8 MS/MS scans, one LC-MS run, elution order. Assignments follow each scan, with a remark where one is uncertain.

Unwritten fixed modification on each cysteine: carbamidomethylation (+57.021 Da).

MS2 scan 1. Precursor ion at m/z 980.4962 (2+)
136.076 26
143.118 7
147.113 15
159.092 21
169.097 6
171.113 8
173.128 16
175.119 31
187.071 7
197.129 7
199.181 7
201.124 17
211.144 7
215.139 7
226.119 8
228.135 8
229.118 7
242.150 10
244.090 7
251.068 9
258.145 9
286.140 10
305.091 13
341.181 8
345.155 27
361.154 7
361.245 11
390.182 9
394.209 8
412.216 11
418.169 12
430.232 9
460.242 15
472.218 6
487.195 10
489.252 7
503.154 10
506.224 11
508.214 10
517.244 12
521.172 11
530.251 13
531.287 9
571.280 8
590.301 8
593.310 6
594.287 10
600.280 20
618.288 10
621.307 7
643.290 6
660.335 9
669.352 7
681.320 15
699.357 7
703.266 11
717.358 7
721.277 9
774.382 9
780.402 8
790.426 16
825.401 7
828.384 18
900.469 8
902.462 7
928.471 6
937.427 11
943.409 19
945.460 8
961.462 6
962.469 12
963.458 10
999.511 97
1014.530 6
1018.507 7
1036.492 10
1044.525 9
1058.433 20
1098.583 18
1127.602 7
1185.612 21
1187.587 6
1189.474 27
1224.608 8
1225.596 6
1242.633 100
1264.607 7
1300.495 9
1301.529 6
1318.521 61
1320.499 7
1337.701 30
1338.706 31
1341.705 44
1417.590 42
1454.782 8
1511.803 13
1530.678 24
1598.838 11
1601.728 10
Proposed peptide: TVCSGLVGSVPLEELQDR at M+1 (99%)
Calculated monoisotopic mass: 1957.9779 Da
Bonds covered: 13 of 17
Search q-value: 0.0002
Precursor neutral mass: 1958.978 Da (M+1 peak)
Peak assignments: 173.128 = a2+, 175.119 = y1+, 201.124 = b2+, 258.145 = internal SGL, 305.091 = internal CSG, 341.181 = internal GSVP, 361.154 = b3+, 487.195 = b5-H2O+, 531.287 = y4+, 590.301 = a6+, 593.310 = y10++, 600.280 = b6-H2O+, 618.288 = b6+, 660.335 = y5+, 699.357 = b7-H2O+, 717.358 = b7+, 774.382 = b8+, 902.462 = y7+, 999.511 = y8+, 1098.583 = y9+, 1185.612 = y10+, 1224.608 = y11-H2O+, 1225.596 = y11-NH3+, 1242.633 = y11+, 1341.705 = y12+, 1454.782 = y13+, 1511.803 = y14+, 1598.838 = y15+

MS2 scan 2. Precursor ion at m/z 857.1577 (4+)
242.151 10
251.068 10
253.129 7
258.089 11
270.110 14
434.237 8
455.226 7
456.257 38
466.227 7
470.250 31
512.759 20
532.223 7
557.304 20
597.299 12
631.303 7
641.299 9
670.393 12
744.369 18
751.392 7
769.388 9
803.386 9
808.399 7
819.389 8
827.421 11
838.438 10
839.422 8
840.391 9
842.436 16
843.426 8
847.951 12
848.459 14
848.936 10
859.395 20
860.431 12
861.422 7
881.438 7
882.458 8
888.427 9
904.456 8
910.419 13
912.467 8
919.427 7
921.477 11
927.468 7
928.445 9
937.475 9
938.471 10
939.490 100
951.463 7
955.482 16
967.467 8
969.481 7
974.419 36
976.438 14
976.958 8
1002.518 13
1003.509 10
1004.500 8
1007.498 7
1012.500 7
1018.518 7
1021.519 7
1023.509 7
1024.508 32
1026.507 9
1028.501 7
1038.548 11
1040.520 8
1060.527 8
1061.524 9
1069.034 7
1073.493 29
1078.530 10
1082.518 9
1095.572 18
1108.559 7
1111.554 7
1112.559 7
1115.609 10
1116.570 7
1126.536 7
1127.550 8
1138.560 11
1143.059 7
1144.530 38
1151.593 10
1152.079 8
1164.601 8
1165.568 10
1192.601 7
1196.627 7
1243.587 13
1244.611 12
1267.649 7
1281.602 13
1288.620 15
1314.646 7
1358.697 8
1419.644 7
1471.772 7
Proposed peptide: LVMPGGIDTHTHMQLPFM[+15.9949]GTVAVDDFYTGTR at M+2 (35%) / LVMPGGIDTHTHM[+15.9949]QLPFMGTVAVDDFYTGTR at M+2 (25%) / LVMP[+15.9949]GGIDTHTHMQLPFMGTVAVDDFYTGTR at M+2 (15%) / LVM[+15.9949]PGGIDTHTHMQLPFMGTVAVDDFYTGTR at M+2 (10%)
Same sequence; the site is what is uncertain.
Precursor neutral mass: 3424.602 Da (M+2 peak)
Peak assignments (top candidate): 434.237 = y4+, 597.299 = y5+, 744.369 = y6+, 859.395 = y7+, 919.427 = y24+++, 938.471 = b17++, 974.419 = y8+, 1003.509 = b10-H2O+, 1021.519 = b10+, 1073.493 = y9+, 1082.518 = b20-NH3++, 1144.530 = y10+, 1243.587 = y11+

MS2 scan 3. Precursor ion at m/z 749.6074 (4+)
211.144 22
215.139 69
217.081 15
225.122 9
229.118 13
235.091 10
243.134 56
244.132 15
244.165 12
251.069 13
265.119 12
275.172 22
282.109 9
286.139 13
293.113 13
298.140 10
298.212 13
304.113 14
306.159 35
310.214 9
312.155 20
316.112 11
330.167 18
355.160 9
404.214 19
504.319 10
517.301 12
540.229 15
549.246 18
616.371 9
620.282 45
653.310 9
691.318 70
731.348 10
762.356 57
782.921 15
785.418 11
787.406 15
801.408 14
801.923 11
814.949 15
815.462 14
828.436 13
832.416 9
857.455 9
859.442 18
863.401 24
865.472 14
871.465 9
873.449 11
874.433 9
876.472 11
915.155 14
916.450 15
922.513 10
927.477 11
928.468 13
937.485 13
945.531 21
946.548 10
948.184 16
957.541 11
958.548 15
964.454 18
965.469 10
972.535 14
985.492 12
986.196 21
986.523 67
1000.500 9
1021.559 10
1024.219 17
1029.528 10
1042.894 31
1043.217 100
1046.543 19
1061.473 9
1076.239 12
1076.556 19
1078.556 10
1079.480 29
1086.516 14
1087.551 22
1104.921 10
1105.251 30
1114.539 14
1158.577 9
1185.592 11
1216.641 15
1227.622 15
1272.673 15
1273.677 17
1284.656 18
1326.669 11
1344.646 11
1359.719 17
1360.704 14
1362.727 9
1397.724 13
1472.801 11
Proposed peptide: ELGEELESLKSELEESIDTTAAAQDMR at M+1 (90%)
Calculated monoisotopic mass: 2993.4023 Da
Bonds covered: 10 of 26
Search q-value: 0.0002
Precursor neutral mass: 2994.400 Da (M+1 peak)
Peak assignments: 215.139 = a2+, 225.122 = b2-H2O+, 243.134 = b2+, 306.159 = y2+, 312.155 = internal LES-H2O, 316.112 = internal GEE, 330.167 = internal LES, 540.229 = b5-H2O+, 549.246 = y4+, 620.282 = y5+, 653.310 = b6-H2O+, 691.318 = y6+, 762.356 = y7+, 863.401 = y8+, 964.454 = y9+, 1061.473 = y10-H2O+, 1079.480 = y10+, 1344.646 = b12+

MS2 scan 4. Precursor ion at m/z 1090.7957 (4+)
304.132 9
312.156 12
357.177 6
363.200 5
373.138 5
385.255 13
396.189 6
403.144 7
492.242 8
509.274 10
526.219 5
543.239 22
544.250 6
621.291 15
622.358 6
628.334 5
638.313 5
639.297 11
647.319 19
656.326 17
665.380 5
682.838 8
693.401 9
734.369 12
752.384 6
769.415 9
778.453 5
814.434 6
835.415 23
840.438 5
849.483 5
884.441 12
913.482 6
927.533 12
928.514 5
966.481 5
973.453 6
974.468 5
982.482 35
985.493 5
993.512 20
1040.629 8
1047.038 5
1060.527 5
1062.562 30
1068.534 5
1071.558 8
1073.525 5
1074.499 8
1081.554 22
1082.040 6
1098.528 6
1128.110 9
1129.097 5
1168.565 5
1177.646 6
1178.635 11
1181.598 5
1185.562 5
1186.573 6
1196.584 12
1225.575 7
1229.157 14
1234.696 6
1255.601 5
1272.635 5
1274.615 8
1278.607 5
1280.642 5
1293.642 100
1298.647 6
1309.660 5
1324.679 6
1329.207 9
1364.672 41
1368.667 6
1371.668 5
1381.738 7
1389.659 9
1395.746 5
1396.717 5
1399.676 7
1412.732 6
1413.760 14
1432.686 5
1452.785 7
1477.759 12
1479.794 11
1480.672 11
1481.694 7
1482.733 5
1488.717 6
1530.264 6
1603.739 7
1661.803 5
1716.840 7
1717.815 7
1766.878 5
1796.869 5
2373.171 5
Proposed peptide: AVENEILDVDSLTGDEAETTLRPPSNLIAPDVFTLEESTR at M+3 (99%)
Calculated monoisotopic mass: 4356.1496 Da
Bonds covered: 25 of 39
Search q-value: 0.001
Precursor neutral mass: 4359.154 Da (M+3 peak)
Peak assignments: 312.156 = internal PDV, 357.177 = internal NEI, 363.200 = y3+, 373.138 = internal ENE, 396.189 = b4-H2O+, 403.144 = internal TGDE, 492.242 = y4+, 509.274 = internal PPSNL, 526.219 = b5-NH3+, 543.239 = b5+, 621.291 = y5+, 622.358 = internal PPSNLI, 628.334 = a6+, 638.313 = b6-H2O+, 639.297 = b6-NH3+, 647.319 = y11++, 656.326 = b6+, 682.838 = y12++, 734.369 = y6+, 752.384 = b7-NH3+, 769.415 = b7+, 835.415 = y7+, 884.441 = b8+, 966.481 = b9-NH3+, 982.482 = y8+, 993.512 = y18++, 1062.562 = y19-H2O++, 1071.558 = y19++, 1081.554 = y9+, 1098.528 = b10+, 1128.110 = y20++, 1178.635 = y21++, 1185.562 = b11+, 1186.573 = b22++, 1196.584 = y10+, 1229.157 = y22++, 1274.615 = b24-H2O++, 1280.642 = b12-H2O+, 1293.642 = y11+, 1298.647 = b12+, 1329.207 = y24++, 1364.672 = y12+, 1399.676 = b13+, 1477.759 = y13+, 1488.717 = b28-NH3++, 1530.264 = y28++

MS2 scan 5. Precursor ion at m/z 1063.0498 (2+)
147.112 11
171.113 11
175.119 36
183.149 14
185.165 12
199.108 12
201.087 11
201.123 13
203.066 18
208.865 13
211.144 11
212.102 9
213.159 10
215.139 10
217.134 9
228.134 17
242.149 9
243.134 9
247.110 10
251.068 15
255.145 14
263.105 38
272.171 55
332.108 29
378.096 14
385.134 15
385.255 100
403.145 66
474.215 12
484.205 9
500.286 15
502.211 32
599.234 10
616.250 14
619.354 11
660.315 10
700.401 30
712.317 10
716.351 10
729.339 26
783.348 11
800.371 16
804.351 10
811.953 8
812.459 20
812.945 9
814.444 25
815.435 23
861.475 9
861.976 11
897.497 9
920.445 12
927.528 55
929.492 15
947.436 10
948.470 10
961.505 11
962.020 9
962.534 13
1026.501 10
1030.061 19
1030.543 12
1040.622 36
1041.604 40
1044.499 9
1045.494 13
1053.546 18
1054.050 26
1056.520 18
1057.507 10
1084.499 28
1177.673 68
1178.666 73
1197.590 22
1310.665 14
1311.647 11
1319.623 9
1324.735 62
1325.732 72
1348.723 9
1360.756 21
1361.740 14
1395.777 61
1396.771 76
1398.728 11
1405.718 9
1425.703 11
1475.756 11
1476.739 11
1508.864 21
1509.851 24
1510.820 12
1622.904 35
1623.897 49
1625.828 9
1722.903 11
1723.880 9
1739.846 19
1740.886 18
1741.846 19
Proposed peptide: SDEAVNLAFHILNTVDIPR at M+1 (80%) / SDEAVNLAFHILN[+0.9840]TVDIPR (10%)
A deamidated peptide is hard to tell from a heavier isotope of the unmodified one.
Precursor neutral mass: 2124.085 Da (M+1 peak)
Peak assignments (top candidate): 171.113 = internal AV, 175.119 = y1+, 183.149 = internal IP-CO, 201.087 = internal EA, 201.123 = internal TV, 203.066 = b2+, 211.144 = internal IP, 228.134 = internal NL, 255.145 = y2-NH3+, 272.171 = y2+, 332.108 = b3+, 385.134 = b4-H2O+, 385.255 = y3+, 403.145 = b4+, 474.215 = a5+, 484.205 = b5-H2O+, 500.286 = y4+, 502.211 = b5+, 599.234 = b6-NH3+, 616.250 = b6+, 700.401 = y6+, 712.317 = b7-NH3+, 729.339 = b7+, 783.348 = b8-NH3+, 800.371 = b8+, 811.953 = y14++, 812.459 = y14++ isotope, 814.444 = y7+, 861.475 = y15++, 861.976 = y15++ isotope, 927.528 = y8+, 947.436 = b9+, 1040.622 = y9+, 1053.546 = parent-H2O++, 1054.050 = parent-NH3++, 1084.499 = b10+, 1177.673 = y10+, 1178.666 = y10+ isotope, 1197.590 = b11+, 1310.665 = b12+, 1324.735 = y11+, 1325.732 = y11+ isotope, 1395.777 = y12+, 1396.771 = y12+ isotope, 1508.864 = y13+, 1622.904 = y14+, 1623.897 = y14+ isotope, 1739.846 = b16+

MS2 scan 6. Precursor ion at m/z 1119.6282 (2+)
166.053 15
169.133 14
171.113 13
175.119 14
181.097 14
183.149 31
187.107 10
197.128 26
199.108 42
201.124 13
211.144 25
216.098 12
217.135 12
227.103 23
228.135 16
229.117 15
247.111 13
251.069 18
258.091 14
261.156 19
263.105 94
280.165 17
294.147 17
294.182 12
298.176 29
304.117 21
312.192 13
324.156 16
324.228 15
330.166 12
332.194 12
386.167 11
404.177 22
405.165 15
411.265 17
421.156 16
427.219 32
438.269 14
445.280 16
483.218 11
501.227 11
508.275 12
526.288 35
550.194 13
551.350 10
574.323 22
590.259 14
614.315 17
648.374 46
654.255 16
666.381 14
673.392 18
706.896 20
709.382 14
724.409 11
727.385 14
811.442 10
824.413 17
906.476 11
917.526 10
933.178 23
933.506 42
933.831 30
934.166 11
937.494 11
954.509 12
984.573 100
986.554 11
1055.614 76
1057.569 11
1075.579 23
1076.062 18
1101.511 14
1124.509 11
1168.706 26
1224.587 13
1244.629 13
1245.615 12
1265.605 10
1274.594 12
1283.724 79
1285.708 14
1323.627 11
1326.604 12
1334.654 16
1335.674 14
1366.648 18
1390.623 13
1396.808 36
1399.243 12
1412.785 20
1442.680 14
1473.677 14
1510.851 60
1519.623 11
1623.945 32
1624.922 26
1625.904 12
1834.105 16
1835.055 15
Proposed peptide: TSQSPILNIDIAPTIVELAGGK at M+1 (99%)
Calculated monoisotopic mass: 2236.2315 Da
Bonds covered: 14 of 21
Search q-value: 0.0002
Precursor neutral mass: 2237.242 Da (M+1 peak)
Peak assignments: 187.107 = y2-NH3+, 261.156 = y3+, 280.165 = internal SPI-H2O, 294.182 = internal PTI-H2O, 298.176 = internal SPI, 312.192 = internal PTI, 324.228 = internal PIL, 332.194 = y4+, 386.167 = b4-H2O+, 404.177 = b4+, 438.269 = internal PILN, 445.280 = y5+, 483.218 = b5-H2O+, 501.227 = b5+, 574.323 = y6+, 614.315 = b6+, 666.381 = internal PILNID, 673.392 = y7+, 709.382 = b7-H2O+, 727.385 = b7+, 824.413 = b8-NH3+, 917.526 = y18++, 937.494 = b9-NH3+, 954.509 = b9+, 984.573 = y10+, 1055.614 = y11+, 1168.706 = y12+, 1283.724 = y13+, 1396.808 = y14+, 1510.851 = y15+, 1623.945 = y16+

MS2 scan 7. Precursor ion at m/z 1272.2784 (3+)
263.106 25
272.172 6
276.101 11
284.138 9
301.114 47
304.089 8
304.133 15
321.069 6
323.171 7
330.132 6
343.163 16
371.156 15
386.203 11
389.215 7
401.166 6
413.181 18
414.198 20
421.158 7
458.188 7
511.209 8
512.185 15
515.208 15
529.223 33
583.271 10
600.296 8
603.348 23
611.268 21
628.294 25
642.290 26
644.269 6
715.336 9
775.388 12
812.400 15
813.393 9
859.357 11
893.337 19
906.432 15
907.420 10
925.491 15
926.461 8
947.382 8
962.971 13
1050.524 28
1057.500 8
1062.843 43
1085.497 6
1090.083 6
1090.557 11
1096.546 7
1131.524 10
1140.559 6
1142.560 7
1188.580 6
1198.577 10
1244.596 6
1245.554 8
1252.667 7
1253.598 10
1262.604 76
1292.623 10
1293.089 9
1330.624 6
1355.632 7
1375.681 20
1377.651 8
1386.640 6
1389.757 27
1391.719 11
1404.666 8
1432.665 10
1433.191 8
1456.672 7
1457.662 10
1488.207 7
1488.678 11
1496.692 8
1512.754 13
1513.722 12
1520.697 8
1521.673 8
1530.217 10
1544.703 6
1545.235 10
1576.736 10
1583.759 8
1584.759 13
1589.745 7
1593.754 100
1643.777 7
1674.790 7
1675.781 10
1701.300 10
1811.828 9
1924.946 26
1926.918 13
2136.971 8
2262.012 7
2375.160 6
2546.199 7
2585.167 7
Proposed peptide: DANIDVPPQGFDAVICLGNSFAHLPDFQGDLTNQK at M+1 (98%)
Calculated monoisotopic mass: 3812.8104 Da
Bonds covered: 19 of 34
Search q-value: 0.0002
Precursor neutral mass: 3813.813 Da (M+1 peak)
Peak assignments: 301.114 = b3+, 323.171 = internal PPQ, 343.163 = internal NID, 386.203 = a4+, 389.215 = y3+, 414.198 = b4+, 511.209 = b5-H2O+, 529.223 = b5+, 583.271 = y10++, 600.296 = a6+, 603.348 = y5+, 611.268 = b6-NH3+, 628.294 = b6+, 642.290 = internal PPQGFD, 775.388 = y7+, 1050.524 = y9+, 1131.524 = y20++, 1244.596 = y11-H2O+, 1245.554 = y11-NH3+, 1262.604 = y11+, 1330.624 = y24++, 1375.681 = y12+, 1432.665 = y26++, 1488.207 = y27-NH3++, 1496.692 = y27++, 1512.754 = y13+, 1545.235 = y28++, 1583.759 = y14+, 1584.759 = y29-H2O++, 1593.754 = y29++, 2375.160 = y21+

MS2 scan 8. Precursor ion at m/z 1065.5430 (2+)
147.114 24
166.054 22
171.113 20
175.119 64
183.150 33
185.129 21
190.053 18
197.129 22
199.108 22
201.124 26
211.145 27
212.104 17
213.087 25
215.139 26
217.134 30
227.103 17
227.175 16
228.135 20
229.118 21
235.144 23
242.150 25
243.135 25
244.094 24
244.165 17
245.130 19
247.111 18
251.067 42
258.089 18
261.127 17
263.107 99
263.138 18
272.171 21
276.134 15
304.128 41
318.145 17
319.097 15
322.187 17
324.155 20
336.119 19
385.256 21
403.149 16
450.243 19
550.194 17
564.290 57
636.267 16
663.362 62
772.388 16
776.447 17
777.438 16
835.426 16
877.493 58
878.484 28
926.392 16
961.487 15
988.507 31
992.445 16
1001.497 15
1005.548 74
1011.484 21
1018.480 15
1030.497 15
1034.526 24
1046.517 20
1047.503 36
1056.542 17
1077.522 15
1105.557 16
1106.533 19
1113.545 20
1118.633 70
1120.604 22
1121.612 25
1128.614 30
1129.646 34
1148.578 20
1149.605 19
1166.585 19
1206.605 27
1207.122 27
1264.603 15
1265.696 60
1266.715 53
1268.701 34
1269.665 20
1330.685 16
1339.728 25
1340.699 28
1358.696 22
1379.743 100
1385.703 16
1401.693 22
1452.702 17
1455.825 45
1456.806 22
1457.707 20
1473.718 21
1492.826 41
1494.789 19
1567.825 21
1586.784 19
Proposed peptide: ATYGDQLNFLQTIVNQFR at M+2 (99%)
Calculated monoisotopic mass: 2127.0749 Da
Bonds covered: 12 of 17
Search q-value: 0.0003
Precursor neutral mass: 2129.071 Da (M+2 peak)
Peak assignments: 175.119 = y1+, 318.145 = b3-H2O+, 322.187 = y2+, 336.119 = internal YGD, 450.243 = y3+, 564.290 = y4+, 636.267 = b6+, 663.362 = y5+, 776.447 = y6+, 877.493 = y7+, 992.445 = b9-H2O+, 1005.548 = y8+, 1118.633 = y9+, 1265.696 = y10+, 1379.743 = y11+, 1492.826 = y12+

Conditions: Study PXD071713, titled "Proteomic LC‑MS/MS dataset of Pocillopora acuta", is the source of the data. The analysed material came from Pocillopora acuta. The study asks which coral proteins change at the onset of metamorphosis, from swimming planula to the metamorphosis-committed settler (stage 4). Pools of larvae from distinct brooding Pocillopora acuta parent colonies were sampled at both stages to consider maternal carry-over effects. Experimental condition: material: whole larvae (pool of 10); time: planula larva. Enzymatic digestion was performed using trypsin. Spectra were recorded on Q Exactive HF using HCD fragmentation.